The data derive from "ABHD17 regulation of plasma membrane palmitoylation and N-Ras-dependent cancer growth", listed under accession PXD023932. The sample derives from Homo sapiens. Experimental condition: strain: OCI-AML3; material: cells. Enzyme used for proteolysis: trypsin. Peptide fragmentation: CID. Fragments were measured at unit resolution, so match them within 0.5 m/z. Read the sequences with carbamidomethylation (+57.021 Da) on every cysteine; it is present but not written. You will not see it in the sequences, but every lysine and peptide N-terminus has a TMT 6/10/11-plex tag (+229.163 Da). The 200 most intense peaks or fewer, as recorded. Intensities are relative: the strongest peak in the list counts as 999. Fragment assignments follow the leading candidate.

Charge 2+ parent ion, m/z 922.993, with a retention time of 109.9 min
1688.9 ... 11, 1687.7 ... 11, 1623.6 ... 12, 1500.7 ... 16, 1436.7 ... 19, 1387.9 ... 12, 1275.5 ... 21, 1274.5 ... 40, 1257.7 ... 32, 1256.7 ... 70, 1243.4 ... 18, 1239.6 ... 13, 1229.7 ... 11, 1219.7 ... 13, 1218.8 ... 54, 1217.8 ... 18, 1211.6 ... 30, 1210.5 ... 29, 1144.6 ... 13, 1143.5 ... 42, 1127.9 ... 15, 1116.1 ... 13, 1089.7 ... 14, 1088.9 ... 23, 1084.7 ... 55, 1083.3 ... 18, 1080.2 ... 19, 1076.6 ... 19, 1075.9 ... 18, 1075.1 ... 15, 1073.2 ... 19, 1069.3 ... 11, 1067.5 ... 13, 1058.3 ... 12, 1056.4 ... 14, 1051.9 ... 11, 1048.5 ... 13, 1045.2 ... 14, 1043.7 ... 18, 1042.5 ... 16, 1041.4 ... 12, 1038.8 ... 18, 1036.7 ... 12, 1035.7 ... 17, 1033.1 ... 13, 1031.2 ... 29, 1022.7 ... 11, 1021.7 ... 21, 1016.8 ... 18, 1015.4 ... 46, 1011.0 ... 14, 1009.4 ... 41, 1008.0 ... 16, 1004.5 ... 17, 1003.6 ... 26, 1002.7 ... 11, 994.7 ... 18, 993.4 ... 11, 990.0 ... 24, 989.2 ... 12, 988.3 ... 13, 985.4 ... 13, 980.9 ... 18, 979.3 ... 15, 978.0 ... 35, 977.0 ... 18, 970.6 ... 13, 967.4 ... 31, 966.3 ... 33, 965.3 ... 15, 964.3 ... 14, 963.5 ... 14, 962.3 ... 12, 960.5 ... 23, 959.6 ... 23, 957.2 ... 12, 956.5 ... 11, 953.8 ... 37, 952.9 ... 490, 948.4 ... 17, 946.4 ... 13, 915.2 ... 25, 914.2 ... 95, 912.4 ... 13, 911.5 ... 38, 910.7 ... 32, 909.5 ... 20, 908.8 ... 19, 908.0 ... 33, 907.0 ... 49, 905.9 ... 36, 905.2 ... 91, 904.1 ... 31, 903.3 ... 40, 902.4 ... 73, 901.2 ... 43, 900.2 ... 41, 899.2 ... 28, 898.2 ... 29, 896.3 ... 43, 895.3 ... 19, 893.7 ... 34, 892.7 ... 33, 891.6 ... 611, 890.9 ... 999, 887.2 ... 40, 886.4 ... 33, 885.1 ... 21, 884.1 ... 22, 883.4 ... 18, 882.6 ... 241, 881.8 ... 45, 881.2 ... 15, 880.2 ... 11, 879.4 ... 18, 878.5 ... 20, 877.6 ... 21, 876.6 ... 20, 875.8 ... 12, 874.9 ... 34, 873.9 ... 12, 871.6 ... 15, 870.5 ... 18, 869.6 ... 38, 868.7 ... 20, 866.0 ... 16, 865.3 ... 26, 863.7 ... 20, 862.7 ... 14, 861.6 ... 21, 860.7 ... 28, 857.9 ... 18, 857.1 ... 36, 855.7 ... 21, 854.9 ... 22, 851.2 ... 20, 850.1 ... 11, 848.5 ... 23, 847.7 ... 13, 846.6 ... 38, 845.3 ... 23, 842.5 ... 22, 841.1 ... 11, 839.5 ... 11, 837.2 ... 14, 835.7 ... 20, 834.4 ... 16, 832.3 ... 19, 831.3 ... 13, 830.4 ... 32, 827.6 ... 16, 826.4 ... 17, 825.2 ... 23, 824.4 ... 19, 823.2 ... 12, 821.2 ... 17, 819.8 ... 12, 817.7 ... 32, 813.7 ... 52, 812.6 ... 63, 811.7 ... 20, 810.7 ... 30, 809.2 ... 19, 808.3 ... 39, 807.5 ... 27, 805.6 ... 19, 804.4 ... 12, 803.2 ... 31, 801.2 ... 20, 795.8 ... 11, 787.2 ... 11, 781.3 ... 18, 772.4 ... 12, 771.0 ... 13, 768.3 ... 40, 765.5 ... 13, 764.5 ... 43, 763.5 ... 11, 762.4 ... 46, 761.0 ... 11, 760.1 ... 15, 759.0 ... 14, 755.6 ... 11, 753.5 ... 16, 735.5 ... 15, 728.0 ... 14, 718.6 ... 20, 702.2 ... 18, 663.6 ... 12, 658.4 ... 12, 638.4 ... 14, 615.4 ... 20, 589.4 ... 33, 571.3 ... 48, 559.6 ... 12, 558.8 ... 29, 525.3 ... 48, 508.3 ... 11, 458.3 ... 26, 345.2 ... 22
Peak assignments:
| m/z | ion |
|---|---|
| 589.4 | y(5) |
| 830.4 | y(7) |
| 1274.5 | y(11) |
| 458.3 | b(2) |
| 886.4 | b(6) |
| 1015.4 | b(7) |
| 1143.5 | b(8) |
| 914.2 | precursor-18^2 |
| 831.3 | y(7) isotope |
| 1144.6 | b(8) isotope |
| 1275.5 | y(11) isotope |
Matches:
  DLISNNEQLPM[Oxidation]LGR, probability 90%
Matched intensity: 6%
Backbone bonds with an ion: 6 of 13
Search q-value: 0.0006
Measured neutral mass: 1843.971 Da